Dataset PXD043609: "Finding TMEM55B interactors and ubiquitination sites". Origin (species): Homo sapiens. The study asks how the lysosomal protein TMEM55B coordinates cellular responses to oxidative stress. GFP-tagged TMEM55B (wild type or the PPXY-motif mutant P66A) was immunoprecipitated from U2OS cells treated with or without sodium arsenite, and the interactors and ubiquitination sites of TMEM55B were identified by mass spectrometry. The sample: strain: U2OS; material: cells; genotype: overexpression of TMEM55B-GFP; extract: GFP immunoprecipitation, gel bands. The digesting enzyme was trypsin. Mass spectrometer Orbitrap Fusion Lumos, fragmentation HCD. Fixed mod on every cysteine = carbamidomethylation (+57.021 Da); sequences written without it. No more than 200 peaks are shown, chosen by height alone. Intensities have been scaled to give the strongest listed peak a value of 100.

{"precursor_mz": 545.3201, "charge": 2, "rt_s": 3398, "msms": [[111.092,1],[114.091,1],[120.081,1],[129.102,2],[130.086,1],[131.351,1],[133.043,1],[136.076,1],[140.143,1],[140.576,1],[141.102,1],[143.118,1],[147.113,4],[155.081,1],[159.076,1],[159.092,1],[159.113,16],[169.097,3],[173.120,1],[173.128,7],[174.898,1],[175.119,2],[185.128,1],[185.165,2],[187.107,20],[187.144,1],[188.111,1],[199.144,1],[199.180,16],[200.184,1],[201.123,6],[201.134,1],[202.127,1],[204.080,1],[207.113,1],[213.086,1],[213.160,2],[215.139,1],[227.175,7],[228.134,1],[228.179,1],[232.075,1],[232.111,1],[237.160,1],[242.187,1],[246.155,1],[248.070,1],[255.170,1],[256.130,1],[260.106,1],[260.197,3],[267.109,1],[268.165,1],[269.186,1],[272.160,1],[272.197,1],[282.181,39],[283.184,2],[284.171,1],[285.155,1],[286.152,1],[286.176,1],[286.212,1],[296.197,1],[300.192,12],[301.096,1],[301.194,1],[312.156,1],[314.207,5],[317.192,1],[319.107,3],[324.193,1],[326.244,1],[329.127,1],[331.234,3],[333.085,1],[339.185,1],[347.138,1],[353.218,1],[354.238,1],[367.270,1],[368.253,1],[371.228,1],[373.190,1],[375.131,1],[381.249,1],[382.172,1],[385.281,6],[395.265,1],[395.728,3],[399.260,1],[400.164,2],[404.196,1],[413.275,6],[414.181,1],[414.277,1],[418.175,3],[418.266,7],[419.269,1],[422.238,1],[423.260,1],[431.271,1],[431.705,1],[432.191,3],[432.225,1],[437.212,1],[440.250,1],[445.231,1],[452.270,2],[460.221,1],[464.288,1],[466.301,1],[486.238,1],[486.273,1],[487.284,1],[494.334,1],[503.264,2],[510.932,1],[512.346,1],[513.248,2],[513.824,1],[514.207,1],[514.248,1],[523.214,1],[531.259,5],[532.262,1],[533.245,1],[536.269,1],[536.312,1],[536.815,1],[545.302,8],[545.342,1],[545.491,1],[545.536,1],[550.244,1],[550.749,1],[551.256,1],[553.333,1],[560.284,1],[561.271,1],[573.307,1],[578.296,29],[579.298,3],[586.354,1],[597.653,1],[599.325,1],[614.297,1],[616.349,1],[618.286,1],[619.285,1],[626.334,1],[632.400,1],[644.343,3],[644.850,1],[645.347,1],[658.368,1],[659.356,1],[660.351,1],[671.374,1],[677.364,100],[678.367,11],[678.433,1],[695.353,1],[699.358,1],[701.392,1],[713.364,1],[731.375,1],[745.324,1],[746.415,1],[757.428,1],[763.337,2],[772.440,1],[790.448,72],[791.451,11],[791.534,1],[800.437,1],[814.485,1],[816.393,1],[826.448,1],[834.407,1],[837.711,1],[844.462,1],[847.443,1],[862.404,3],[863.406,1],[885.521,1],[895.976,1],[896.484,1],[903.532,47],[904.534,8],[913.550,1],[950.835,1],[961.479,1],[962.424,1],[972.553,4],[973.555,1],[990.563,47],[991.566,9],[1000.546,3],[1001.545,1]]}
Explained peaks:
ion	m/z
int(SV-CO)	159.113
int(SV-H2O)	169.097
a2	173.128
y1	175.119
int(VI-CO)	185.165
int(SV)	187.107
int(TL-CO)	187.144
int(SV) isotope	188.111
b2	201.123
b2 isotope	202.127
int(VI)	213.160
int(TL)	215.139
a3	272.197
b3-H2O	282.181
b3-H2O isotope	283.184
b3	300.192
b3 isotope	301.194
y6++	339.185
a4	385.281
b4-H2O	395.265
y7++	395.728
b4	413.275
b4 isotope	414.277
y4-NH3	486.273
prec-H2O++	536.312
prec-H2O++ isotope	536.815
y5-NH3	573.307
y6-H2O	659.356
y6	677.364
y6 isotope	678.367
b7	701.392
y7-H2O	772.440
y7	790.448
y7 isotope	791.451
Interpretation: LSVISSNTLR, probability 0.55
Neutral mass: 1088.626 Da